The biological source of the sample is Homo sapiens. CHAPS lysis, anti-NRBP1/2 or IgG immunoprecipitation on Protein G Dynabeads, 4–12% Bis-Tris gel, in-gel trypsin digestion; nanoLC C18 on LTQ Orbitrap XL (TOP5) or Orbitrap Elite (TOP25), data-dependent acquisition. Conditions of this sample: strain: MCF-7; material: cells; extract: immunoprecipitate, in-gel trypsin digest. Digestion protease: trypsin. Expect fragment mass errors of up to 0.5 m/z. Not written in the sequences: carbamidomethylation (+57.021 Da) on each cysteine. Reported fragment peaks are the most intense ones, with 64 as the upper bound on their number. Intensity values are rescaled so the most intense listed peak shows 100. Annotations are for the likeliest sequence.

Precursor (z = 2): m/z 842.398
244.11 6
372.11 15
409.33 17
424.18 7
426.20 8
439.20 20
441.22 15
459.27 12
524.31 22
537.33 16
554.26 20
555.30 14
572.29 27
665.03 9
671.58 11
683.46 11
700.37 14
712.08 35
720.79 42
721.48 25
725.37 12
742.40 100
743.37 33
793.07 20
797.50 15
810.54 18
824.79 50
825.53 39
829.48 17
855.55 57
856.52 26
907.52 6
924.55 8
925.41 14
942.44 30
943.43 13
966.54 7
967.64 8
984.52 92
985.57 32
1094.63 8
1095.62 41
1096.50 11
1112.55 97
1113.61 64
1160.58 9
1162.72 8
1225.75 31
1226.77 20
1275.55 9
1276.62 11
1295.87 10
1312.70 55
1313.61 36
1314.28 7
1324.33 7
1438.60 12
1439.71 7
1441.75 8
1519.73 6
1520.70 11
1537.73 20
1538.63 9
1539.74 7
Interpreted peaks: y3 +YVK = 409.33 | y4 +D = 524.31 | y5 +W[Dioxidation] = 742.40 | y6 +I = 855.55 | y7 +E = 984.52 | y8 +Q = 1112.55 | y9 +L = 1225.75 | y10 +S = 1312.70 | y11²⁺ +Q = 720.79 | b2 +NE = 244.11 | b3 +Q = 372.11 | b4 +S = 459.27 | b5 +L = 572.29 | b6 +Q = 700.37 | b7 +E = 829.48 | b8 +I = 942.44 | b9 +W[Dioxidation] = 1160.58 | b10 +D = 1275.55 | b11 +Y = 1438.60 | b12 +V = 1537.73 | y5-NH3 = 725.37 | y7-H2O = 966.54 | y8-H2O = 1094.63 | y11-H2O²⁺ = 712.08 | b4-H2O = 441.22 | b5-H2O = 554.26 | b8-H2O = 924.55 | b8-NH3 = 925.41 | b12-H2O = 1519.73 | b12-NH3 = 1520.70 | y5+i = 743.37 | y6+i = 856.52 | b8+i = 943.43 | y7+i = 985.57 | y8+i = 1113.61 | y9+i = 1226.77 | y10+i = 1313.61 | b11+i = 1439.71 | b12+i = 1538.63
Candidate sequences:
1) NEQSLQEIW[Dioxidation]DYVK	strong
PTMs: dioxidation on W9
Chemical formula: C74H110N18O27
Protein match: LINE-1 retrotransposable element ORF1 protein (L1RE1, Q9UN81)
Protein positions: 142-154
Organism: Homo sapiens
Neutral mass: 1682.781 Da